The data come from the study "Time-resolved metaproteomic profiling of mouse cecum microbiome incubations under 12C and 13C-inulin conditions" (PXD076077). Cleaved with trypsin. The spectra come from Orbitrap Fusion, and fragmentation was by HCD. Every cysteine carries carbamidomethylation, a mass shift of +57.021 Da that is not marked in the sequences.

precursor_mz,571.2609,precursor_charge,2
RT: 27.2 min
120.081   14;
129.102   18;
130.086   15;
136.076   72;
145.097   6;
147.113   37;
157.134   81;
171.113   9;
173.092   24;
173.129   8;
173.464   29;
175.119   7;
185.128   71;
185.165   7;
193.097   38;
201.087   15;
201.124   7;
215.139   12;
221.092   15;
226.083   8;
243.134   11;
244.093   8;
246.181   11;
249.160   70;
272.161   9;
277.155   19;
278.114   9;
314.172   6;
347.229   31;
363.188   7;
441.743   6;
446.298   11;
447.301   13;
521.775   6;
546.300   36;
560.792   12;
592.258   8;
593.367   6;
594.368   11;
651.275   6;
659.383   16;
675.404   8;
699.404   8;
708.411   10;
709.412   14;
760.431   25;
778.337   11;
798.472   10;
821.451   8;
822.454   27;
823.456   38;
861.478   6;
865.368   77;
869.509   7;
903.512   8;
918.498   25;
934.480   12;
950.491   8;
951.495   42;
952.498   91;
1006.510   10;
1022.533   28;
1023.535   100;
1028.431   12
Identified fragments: 147.11 -> y(1); 363.19 -> y(3); 592.26 -> y(5); 778.34 -> y(6); 865.37 -> y(7); 1028.43 -> y(8); 277.16 -> b(2); 129.10 -> y(1)-H2O; 130.09 -> y(1)-NH3; 249.16 -> a(2); 136.08 -> Imm-Y
Candidates: {"LYSWNDTN[Deamidated]K": "highly likely, 95%"}
PTMs: deamidation on N8
Theoretical neutral mass: 1140.5088 Da
Cleavages seen: 6 of 8
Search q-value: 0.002
Order not fixed by the main ion series: N5-D6, T7-N8